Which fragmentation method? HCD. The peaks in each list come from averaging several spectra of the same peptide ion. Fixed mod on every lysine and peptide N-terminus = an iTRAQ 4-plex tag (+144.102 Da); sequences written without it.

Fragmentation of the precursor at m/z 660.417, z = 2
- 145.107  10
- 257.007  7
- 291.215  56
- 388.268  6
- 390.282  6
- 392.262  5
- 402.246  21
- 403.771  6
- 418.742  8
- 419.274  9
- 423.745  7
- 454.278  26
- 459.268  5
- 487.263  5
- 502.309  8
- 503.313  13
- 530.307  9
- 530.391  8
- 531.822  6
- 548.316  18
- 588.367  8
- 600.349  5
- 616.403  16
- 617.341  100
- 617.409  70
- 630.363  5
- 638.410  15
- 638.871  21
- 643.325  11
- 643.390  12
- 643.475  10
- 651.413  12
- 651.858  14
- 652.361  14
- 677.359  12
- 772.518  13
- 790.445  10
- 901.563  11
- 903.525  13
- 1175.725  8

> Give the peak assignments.
145.11 whole tag, 291.22 y1, 402.25 y2-NH3, 419.27 y2, 530.31 y3-H2O, 530.39 b2, 548.32 y3, 643.48 b3, 651.41 p-H2O(2+), 677.36 y4, 772.52 b4, 790.45 y5, 901.56 b5, 903.53 y6

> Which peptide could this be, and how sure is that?
KLLEEQK [0.99]

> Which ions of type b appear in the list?
b2, b3, b4 and b5.

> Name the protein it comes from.
Merozoite surface protein 1 (MSP1, Q8I0U8), residues 899 to 905.